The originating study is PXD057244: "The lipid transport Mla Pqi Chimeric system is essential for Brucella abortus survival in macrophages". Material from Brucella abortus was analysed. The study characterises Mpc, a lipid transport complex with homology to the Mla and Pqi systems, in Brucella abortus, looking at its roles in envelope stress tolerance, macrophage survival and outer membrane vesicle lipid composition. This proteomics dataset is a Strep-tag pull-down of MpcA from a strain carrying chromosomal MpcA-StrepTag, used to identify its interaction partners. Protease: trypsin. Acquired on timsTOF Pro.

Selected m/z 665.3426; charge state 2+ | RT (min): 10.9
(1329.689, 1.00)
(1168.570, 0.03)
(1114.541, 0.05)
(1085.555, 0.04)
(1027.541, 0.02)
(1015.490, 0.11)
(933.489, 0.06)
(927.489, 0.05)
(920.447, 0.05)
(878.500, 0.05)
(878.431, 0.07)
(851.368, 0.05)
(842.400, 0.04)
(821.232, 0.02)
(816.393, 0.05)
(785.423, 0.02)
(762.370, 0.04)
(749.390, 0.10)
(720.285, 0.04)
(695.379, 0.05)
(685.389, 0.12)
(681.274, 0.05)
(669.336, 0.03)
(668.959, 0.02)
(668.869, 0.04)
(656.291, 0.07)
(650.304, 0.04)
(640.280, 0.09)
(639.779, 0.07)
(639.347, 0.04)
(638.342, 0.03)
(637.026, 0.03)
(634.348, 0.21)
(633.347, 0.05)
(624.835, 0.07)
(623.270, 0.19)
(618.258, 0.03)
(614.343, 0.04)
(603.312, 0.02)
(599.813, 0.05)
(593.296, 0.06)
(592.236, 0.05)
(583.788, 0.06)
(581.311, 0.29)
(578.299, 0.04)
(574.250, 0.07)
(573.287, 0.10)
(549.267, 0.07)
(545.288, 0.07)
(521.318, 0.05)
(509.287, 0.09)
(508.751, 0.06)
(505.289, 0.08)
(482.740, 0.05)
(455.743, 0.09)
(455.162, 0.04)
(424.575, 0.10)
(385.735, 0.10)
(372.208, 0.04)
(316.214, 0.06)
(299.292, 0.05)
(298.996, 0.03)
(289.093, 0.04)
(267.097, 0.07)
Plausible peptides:
1. KSVHEPM(ox)STGLK, 0.90
PTMs: oxidation on M7; Error: -3.9 ppm; Backbone bonds with an ion: 5 of 11; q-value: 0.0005; From protein: ATP synthase subunit alpha (atpA, Q57B86); Stretches of unproven order: K1-S2, P6-M7, S8-K12
Assigned peaks: y5 (505.29), y10-NH3^2 (549.27), b5 (581.31), b11-NH3^2 (583.79), precursor-CH4SO^2 (633.35), y7-CH4SO (685.39), y7 (749.39), y8 (878.43), y9 (1015.49), y10 (1114.54), precursor (1329.69)